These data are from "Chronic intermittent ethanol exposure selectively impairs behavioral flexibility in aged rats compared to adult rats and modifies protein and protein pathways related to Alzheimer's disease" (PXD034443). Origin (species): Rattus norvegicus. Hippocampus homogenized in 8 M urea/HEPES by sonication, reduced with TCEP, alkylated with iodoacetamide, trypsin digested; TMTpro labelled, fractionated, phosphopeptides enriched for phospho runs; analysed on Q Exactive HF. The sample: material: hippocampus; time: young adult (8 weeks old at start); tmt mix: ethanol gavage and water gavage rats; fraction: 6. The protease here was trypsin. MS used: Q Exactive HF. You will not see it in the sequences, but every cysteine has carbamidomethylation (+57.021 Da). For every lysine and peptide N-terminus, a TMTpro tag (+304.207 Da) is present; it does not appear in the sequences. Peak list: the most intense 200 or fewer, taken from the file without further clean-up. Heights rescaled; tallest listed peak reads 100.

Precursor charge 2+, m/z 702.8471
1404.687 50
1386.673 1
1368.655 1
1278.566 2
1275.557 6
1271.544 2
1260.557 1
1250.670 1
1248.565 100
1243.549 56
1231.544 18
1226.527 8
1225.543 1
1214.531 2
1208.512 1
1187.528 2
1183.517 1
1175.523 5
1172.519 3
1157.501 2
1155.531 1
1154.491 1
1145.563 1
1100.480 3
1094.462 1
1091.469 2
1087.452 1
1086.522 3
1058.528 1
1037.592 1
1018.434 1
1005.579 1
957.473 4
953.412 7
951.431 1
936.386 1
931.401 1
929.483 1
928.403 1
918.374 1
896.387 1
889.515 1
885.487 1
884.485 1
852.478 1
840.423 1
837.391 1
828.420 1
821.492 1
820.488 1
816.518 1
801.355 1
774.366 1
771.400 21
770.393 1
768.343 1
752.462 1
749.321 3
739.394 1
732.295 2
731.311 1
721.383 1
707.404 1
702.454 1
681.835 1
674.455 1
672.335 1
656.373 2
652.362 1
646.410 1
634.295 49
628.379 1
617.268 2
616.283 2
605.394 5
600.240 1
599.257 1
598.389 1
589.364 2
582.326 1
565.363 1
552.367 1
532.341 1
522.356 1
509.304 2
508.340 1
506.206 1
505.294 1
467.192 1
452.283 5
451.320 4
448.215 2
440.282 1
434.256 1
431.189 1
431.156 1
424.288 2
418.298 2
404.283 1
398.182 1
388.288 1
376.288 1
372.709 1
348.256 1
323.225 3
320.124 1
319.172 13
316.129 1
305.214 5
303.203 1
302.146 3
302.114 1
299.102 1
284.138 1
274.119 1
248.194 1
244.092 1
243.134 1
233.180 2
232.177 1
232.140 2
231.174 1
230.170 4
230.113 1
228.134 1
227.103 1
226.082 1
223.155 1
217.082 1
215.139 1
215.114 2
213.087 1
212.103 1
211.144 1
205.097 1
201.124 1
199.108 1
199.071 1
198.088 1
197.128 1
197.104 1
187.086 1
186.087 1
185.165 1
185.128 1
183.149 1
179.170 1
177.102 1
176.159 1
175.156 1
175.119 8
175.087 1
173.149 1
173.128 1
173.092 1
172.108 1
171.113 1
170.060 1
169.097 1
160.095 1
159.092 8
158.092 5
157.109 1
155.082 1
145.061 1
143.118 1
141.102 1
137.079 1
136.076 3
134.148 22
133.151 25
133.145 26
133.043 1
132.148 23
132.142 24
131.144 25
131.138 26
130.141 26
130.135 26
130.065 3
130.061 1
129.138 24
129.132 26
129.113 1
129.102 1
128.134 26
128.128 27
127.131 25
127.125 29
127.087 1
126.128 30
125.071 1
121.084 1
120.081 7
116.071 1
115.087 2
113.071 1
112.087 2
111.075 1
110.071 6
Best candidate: FGFDWESGR [0.99]
Elemental formula: C59[13C]7H90N14[15N]2O18; Calculated monoisotopic mass: 1403.6795 Da; Mass error: +0.1 ppm; Neutral mass: 1403.680 Da; Order not fixed by the main ion series: none
Annotation:
112.087 → imm. R-NH3
120.081 → imm. F
121.084 → imm. F iso1
126.128 → reporter
127.125 → reporter
127.131 → reporter
128.128 → reporter
128.134 → reporter
129.113 → imm. R
129.132 → reporter
129.138 → reporter
130.135 → reporter
130.141 → reporter
131.138 → reporter
131.144 → reporter
132.142 → reporter
132.148 → reporter
133.145 → reporter
133.151 → reporter
134.148 → reporter
157.109 → y1-H2O
158.092 → y1-NH3
159.092 → imm. W
160.095 → imm. W iso1
175.119 → y1
215.114 → y2-NH3
232.140 → y2
302.146 → y3-NH3
305.214 → cleaved tag
319.172 → y3
320.124 → int GFD
424.288 → a1
431.156 → int DWE
431.189 → y4-NH3
448.215 → y4
452.283 → b1
506.206 → int GFDW
509.304 → b2
616.283 → y5-H2O
617.268 → y5-NH3
628.379 → a3
634.295 → y5
656.373 → b3
731.311 → y6-H2O
732.295 → y6-NH3
749.321 → y6
771.400 → b4
896.387 → y7
929.483 → a5
936.386 → y8-NH3
953.412 → y8
957.473 → b5
1058.528 → a6
1086.522 → b6
1404.687 → p